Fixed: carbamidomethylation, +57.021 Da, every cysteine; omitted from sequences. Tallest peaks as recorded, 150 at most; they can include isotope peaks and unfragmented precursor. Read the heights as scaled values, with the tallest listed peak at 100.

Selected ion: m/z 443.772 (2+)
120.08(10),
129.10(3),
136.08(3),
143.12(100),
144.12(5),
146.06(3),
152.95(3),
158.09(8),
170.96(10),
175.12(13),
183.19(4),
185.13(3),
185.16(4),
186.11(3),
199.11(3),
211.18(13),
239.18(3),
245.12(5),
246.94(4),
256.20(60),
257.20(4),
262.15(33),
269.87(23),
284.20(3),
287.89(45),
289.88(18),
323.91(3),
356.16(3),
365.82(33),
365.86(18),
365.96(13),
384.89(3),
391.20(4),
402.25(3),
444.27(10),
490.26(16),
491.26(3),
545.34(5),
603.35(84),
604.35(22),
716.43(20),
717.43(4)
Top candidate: LAVLDLSR
P(correct): 0.45
Other contenders: LAVIDLSR - 0.45
Measured neutral mass: 885.529 Da
Explained peaks, taking the likeliest candidate: 175.12: y1, 262.15: y2, 490.26: y4, 603.35: y5, 185.13: b2, 284.20: b3, 158.09: y1-NH3, 245.12: y2-NH3, 256.20: a3, 257.20: a3 M+1, 491.26: y4 M+1, 604.35: y5 M+1

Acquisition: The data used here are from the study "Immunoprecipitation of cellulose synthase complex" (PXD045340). Taxon: Arabidopsis thaliana. Sample conditions: material: seedlings; genotype: expressing LTi6b-GFP; treatment: control bait LTi6b-GFP; time: 10 days old; extract: GFP-Trap immunoprecipitation, on-bead trypsin digest. Proteins were subjected to digestion with trypsin. How were the spectra acquired? On Q Exactive, using HCD.